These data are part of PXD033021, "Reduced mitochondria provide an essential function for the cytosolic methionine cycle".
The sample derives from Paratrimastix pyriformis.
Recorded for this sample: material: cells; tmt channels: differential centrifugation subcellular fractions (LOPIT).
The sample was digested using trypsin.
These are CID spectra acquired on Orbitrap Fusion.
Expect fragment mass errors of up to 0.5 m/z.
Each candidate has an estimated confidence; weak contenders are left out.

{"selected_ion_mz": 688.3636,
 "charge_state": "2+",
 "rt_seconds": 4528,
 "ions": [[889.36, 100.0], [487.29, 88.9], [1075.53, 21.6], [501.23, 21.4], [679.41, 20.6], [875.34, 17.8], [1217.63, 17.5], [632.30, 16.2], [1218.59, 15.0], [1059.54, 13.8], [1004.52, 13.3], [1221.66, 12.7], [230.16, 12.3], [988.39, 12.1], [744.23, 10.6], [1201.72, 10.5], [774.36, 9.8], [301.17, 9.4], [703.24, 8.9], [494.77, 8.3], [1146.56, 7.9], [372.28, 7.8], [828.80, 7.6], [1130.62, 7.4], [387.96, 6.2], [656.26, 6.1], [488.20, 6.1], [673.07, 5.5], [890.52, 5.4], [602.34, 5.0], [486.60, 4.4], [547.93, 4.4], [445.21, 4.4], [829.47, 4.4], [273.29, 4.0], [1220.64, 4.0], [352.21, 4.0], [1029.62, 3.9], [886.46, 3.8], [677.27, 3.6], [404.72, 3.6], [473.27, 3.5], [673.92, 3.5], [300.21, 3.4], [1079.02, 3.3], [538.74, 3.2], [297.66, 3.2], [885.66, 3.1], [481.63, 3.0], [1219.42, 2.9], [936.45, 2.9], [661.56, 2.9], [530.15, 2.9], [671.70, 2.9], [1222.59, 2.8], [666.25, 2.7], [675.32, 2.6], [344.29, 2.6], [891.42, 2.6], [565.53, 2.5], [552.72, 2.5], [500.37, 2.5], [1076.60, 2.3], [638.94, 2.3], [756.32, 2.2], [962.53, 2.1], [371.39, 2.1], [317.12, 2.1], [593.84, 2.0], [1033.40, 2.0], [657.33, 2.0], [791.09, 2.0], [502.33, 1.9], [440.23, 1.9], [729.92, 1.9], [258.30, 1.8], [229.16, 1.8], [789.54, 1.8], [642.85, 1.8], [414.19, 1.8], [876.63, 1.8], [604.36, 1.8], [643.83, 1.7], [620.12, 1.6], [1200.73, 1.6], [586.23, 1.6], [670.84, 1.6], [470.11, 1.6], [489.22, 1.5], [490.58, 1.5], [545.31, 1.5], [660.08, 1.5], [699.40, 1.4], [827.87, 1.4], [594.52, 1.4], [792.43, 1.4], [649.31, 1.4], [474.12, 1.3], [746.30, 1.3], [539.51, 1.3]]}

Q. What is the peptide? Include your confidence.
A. [+229.1629]-AAEMAADVAAAR (confident)

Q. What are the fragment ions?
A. a1 (273.29) | y3-17 (300.21) | b1 (301.17) | y3 (317.12) | a2 (344.29) | b2 (372.28) | a3 (473.27) | y5 (487.29) | y5 iso1 (488.20) | b3 (501.23) | b3 iso1 (502.33) | y6 (602.34) | b4 (632.30) | y7-17 (656.26) | y7-17 iso1 (657.33) | a5 (675.32) | parent-18^2 (679.41) | b5 (703.24) | y8 (744.23) | b6-18 (756.32) | b6 (774.36) | y9 (875.34) | b7 (889.36) | b7 iso1 (890.52) | b8 (988.39) | y10 (1004.52) | b9 (1059.54) | y11 (1075.53) | y11 iso1 (1076.60) | b10 (1130.62) | b11 (1201.72)

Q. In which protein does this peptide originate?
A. Cation-chloride cotransporter (PAPYR_3333, A0ABQ8US18), residues 949 to 960.

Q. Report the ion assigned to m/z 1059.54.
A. For m/z 1059.54, the assignment is b9: the first 9 residues (AAEMAADVA), charge 1+.